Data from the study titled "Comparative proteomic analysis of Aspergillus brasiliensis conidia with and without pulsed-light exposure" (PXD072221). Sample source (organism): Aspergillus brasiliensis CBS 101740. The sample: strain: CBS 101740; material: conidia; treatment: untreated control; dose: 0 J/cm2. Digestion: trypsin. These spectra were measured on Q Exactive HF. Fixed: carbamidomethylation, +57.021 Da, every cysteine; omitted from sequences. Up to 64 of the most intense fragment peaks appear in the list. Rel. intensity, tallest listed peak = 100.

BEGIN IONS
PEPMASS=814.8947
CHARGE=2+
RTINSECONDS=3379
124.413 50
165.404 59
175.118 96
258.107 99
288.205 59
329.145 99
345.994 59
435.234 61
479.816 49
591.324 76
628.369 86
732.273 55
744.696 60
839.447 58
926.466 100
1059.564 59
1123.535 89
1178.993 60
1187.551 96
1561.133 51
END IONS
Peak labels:
- 175.12: y1 +R
- 288.21: y2 +L
- 435.23: y3 +M(ox)
- 591.32: y5 +GV
- 839.45: y7 +FT
- 926.47: y8 +S
- 1187.55: y10 +NM(ox)
- 258.11: b3 +AAD
- 329.15: b4 +A
Shortlist:
* AADALNM(ox)SFTGVM(ox)LR [99%]
Observed mass: 1627.775 Da